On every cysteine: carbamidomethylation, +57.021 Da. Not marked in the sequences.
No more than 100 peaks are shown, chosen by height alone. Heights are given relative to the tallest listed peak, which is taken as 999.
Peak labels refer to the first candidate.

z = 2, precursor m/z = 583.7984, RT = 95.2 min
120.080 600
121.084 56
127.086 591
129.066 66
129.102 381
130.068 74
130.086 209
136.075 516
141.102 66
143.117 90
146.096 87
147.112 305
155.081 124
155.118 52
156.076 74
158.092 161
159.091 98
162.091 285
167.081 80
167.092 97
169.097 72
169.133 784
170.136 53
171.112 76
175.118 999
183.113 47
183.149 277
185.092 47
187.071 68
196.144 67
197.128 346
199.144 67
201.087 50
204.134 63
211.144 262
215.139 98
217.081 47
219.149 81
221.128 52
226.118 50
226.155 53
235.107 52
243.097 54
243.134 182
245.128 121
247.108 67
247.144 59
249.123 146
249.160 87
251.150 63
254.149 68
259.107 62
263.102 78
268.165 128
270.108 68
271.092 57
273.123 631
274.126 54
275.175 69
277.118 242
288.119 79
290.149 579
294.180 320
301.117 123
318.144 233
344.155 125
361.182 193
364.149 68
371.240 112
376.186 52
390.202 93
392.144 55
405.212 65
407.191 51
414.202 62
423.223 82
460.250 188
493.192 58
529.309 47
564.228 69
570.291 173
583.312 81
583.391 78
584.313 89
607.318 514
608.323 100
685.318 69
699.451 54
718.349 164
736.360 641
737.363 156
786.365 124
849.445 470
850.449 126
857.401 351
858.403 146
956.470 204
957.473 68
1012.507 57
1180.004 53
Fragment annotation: y1 (175.118), y3 (361.182), y4 (460.250), y5 (607.318), y6 (736.360), y7 (849.445), y8 (1012.507), b1 (155.081), b2 (318.144), y1-NH3 (158.092), y3-NH3 (344.155), y6-H2O (718.349), b2-NH3 (301.117), b3-NH3 (414.202), a1 (127.086), VA-CO internal (143.117), VA internal (171.112), AD internal (187.071), IE-CO internal (215.139), FV-CO internal (219.149), IE internal (243.134), FV internal (247.144), EF-CO internal (249.123), EF-H2O internal (259.107), EF internal (277.118), EFV internal (376.186), IEF internal (390.202), F immonium (120.080), Y immonium (136.075), F immonium M+1 (121.084), y5 M+1 (608.323), y6 M+1 (737.363), y7 M+1 (850.449)
Candidate sequences:
- (+26)-QYIEFVADR (90%)
Modified residues: an acetaldehyde adduct on the N-terminus | Calculated mass: 1165.5768 Da | Precursor neutral mass: 1165.582 Da | Residues whose order the peaks leave open: A7-D8

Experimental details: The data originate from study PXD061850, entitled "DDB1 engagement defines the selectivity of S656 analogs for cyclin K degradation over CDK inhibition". The sample was obtained from Homo sapiens. Sample details: strain: OCI-AML5; material: cells. The protease used was trypsin. The fragmentation method was HCD, and the measurements were made on Q Exactive HF.